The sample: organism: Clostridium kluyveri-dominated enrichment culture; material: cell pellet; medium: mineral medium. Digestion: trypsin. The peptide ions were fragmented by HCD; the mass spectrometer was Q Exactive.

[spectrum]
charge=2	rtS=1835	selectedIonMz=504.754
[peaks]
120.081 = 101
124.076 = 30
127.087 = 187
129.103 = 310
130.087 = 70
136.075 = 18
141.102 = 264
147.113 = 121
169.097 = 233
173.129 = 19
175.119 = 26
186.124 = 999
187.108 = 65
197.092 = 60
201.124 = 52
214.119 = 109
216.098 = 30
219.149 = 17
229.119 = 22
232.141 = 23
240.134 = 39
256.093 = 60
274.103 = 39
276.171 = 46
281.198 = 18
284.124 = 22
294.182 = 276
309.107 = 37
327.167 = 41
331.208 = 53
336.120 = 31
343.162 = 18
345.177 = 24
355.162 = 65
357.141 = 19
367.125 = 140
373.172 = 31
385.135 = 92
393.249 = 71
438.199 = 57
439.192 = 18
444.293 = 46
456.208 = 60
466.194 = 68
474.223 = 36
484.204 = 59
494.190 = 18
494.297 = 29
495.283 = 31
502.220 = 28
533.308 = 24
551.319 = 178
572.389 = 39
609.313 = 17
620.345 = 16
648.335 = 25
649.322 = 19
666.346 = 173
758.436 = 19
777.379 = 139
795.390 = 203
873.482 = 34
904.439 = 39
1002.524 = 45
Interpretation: NVEN[+0.9840]GTVFK
Confidence in the match: very strong
Modifications: deamidation on N4
Molecular formula: C44H69N11O16
Calculated mass: 1007.4924 Da
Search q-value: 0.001
Observed mass: 1007.493 Da
Interpreted peaks: 120.081 [immonium F], 129.103 [y1-H2O], 130.087 [y1-NH3], 147.113 [y1], 173.129 [int(TV-CO)], 186.124 [a2], 197.092 [b2-NH3], 201.124 [int(TV)], 214.119 [b2], 229.119 [int(VE)], 256.093 [int(N[+0.9840]GT-H2O)], 274.103 [int(N[+0.9840]GT)], 276.171 [y2-H2O], 294.182 [y2], 343.162 [b3], 373.172 [int(N[+0.9840]GTV)], 393.249 [y3], 494.297 [y4], 533.308 [y5-H2O], 551.319 [y5], 648.335 [y6-H2O], 649.322 [y6-NH3], 666.346 [y6], 777.379 [y7-H2O], 795.390 [y7]